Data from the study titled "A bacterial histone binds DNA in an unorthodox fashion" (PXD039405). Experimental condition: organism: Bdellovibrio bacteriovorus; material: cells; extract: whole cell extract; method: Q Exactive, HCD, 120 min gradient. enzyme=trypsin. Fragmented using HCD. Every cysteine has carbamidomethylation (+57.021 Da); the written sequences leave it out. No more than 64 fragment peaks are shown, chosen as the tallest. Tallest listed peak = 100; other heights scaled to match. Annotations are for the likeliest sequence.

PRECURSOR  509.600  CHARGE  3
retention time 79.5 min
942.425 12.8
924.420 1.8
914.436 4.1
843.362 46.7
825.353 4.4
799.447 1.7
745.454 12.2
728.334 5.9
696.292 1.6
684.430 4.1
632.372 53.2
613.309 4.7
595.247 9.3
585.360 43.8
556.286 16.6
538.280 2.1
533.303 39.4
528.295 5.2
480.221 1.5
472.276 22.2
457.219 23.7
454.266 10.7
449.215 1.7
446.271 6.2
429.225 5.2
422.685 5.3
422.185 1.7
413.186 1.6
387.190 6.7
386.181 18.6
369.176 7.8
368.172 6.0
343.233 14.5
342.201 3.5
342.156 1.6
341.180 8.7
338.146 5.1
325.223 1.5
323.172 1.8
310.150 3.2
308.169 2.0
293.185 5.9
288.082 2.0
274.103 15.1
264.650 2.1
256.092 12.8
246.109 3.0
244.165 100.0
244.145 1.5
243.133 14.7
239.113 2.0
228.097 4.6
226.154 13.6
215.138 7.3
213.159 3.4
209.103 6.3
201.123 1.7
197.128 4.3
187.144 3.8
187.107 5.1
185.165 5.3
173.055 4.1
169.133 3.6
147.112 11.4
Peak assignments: 147.112 = y1 | 169.133 = internal VP-CO | 173.055 = internal GD | 185.165 = internal VI-CO | 197.128 = internal VP | 209.103 = internal HA | 213.159 = internal VI | 215.138 = internal IE-CO | 226.154 = y2-H2O | 239.113 = internal TH | 243.133 = internal IE | 244.165 = y2 | 288.082 = internal GDD | 293.185 = y5^2 | 308.169 = internal HAV | 310.150 = internal THA | 325.223 = y3-H2O | 342.201 = internal VIE | 343.233 = y3 | 368.172 = b3-H2O | 386.181 = b3 | 422.185 = b8^2 | 429.225 = a4 | 454.266 = y4-H2O | 457.219 = b4 | 472.276 = y4 | 528.295 = a5 | 538.280 = b5-H2O | 556.286 = b5 | 585.360 = y5 | 613.309 = b6 | 684.430 = y6 | 728.334 = b7 | 799.447 = y7 | 825.353 = b8-H2O | 843.362 = b8 | 914.436 = a9 | 924.420 = b9-H2O | 942.425 = b9
Best hit: FTHAVGDDVIEVPK
Conf.: almost certain, 99%
Mods: none | Molecular formula: C69H107N17O22 | Calculated mass: 1525.7777 Da | Backbone bonds with an ion: 11 of 13 | From protein: NADH-quinone oxidoreductase subunit C/D (nuoC, Q6MIR5) | Precursor neutral mass: 1525.778 Da